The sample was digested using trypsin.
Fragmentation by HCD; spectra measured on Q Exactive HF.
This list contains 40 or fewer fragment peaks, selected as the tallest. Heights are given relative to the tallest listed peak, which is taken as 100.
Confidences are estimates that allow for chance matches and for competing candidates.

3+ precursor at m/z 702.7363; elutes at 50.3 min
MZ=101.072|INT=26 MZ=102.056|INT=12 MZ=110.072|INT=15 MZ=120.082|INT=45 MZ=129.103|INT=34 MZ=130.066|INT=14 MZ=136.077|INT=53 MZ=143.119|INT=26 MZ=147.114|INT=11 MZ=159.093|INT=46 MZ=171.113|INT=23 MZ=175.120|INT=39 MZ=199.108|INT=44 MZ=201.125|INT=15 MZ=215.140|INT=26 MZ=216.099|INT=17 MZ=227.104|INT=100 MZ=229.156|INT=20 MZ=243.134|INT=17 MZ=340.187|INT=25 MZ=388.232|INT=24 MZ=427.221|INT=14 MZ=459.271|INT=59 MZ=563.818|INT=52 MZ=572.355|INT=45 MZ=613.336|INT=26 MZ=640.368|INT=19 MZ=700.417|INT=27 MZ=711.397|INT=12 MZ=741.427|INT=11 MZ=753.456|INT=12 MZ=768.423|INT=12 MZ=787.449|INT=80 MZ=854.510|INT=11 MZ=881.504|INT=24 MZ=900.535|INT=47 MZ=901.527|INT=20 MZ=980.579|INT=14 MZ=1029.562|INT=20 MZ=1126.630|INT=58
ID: VGIEQLIAGVPELSQIANVR (very high, 99%)
Mass error: +1.2 ppm
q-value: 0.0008
Measured neutral mass: 2105.187 Da
Fragment matches:
101.07  imm(Q)
102.06  imm(E)
129.10  a2
143.12  internal GI-28
171.11  internal GI
175.12  y1
199.11  internal PE-28
201.13  internal LS
215.14  internal IE-28
216.10  internal SQ
227.10  internal PE
243.13  internal IE
340.19  internal PEL
388.23  y3
427.22  internal PELS
459.27  y4
563.82  y10^2+
572.36  y5
640.37  b6
700.42  y6
753.46  b7
787.45  y7
881.50  b9
900.54  y8
980.58  b10
1029.56  y9
1126.63  y10